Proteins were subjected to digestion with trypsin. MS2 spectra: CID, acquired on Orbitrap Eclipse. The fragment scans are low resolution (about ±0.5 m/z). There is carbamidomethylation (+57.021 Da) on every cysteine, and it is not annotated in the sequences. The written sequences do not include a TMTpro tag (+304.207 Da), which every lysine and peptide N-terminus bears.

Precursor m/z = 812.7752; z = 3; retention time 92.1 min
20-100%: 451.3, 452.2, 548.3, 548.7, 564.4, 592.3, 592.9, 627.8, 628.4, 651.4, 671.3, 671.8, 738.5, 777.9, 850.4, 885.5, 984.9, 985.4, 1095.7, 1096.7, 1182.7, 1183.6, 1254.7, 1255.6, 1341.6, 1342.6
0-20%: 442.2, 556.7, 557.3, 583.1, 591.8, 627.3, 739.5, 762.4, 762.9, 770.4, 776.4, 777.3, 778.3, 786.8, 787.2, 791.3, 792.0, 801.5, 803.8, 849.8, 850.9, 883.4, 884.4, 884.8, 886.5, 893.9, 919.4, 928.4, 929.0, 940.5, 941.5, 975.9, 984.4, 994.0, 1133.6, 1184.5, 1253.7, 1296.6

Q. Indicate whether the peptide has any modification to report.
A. None to report.

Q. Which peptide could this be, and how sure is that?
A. {"SFCALGDGAASPIFSSLK": "almost certain"}

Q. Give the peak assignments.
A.
451.3: y1
564.4: y2
651.4: y3
738.5: y4
885.5: y5
1095.7: y7
1182.7: y8
1253.7: y9
627.3: y9²⁺
777.9: y13²⁺
770.4: b4
883.4: b5
940.5: b6
1183.6: b9
592.3: b9²⁺
1254.7: b10
1341.6: b11
671.8: b11²⁺
776.4: b13²⁺
850.4: b14²⁺
893.9: b15²⁺
452.2: y1 iso1
739.5: y4 iso1
884.4: b5 iso1
886.5: y5 iso1
1184.5: b9 iso1
1255.6: b10 iso1